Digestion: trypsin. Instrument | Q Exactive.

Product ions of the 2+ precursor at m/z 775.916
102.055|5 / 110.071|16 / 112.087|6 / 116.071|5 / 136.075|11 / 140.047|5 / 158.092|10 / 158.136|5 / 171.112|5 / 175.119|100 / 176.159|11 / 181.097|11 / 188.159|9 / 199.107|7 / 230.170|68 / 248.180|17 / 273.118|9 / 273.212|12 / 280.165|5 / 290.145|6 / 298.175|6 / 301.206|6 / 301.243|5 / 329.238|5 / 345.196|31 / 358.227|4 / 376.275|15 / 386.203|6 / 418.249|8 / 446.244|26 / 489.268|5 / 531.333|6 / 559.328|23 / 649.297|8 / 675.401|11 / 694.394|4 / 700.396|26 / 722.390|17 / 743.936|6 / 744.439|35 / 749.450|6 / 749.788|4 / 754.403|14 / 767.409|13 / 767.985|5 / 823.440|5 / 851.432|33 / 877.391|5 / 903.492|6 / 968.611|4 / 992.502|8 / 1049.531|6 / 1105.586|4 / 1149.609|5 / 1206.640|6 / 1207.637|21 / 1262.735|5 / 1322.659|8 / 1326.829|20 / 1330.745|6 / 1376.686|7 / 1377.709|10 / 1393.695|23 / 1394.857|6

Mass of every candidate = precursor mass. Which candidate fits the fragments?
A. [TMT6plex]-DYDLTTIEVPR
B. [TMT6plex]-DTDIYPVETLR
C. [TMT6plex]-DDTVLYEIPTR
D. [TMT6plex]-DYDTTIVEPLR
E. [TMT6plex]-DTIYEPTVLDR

Choice E, [TMT6plex]-DTIYEPTVLDR.

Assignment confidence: 99%
Ions assigned: 175.119 = y1+, 290.145 = y2+, 700.396 = y6+, 992.502 = y8+, 1105.586 = y9+, 1206.640 = y10+, 345.196 = b1+, 446.244 = b2+, 559.328 = b3+, 722.390 = b4+, 851.432 = b5+, 1049.531 = b7+, 158.092 = y1-NH3+, 273.118 = y2-NH3+, 386.203 = y3-NH3+, 418.249 = a2+, 531.333 = a3+, 694.394 = a4+, 823.440 = a5+, 171.112 = int(PT-CO), 181.097 = int(PT-H2O), 199.107 = int(PT), 280.165 = int(PTV-H2O), 298.175 = int(PTV), 102.055 = immonium E, 112.087 = immonium R-NH3, 136.075 = immonium Y, 230.170 = tag ion